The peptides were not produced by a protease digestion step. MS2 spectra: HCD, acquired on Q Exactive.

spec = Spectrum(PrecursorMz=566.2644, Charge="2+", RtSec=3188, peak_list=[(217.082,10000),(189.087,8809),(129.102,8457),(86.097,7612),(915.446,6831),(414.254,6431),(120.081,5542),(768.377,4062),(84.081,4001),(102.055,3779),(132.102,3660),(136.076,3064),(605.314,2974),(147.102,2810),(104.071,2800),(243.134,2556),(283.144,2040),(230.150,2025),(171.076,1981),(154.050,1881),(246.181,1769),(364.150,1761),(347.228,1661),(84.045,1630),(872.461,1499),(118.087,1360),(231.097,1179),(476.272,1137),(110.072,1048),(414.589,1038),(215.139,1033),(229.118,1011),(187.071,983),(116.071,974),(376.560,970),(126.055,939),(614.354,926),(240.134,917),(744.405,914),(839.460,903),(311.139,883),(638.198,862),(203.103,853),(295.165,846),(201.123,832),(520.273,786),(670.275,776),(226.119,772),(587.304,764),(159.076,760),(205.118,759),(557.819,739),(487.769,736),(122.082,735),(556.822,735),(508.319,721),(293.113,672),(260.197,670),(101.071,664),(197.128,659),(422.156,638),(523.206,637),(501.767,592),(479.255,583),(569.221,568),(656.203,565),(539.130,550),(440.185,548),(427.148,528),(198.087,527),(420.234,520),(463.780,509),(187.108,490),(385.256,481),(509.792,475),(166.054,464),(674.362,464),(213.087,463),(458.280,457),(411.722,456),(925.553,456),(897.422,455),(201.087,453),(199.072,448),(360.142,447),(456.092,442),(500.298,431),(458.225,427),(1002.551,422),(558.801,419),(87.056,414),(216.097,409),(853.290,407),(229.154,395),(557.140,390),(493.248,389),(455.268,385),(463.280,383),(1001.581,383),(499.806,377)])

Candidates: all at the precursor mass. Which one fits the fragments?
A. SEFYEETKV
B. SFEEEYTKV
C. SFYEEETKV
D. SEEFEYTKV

A (SEFYEETKV).

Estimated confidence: 99%
Peak annotations: b2 = 217.08 | a2 = 189.09 | y7 = 915.45 | imm F = 120.08 | y6 = 768.38 | imm K-NH3 = 84.08 | imm E = 102.06 | imm Y = 136.08 | y5 = 605.31 | y2 = 246.18 | b3 = 364.15 | y3 = 347.23 | imm E-H2O = 84.05 | y1 = 118.09 | y4 = 476.27 | y5-H2O = 587.30 | internal YEE = 422.16 | internal YEET = 523.21 | internal EFYE = 569.22 | internal EFY = 440.19 | b2-H2O = 199.07 | internal EET = 360.14 | y7^2 = 458.23 | y2-NH3 = 229.15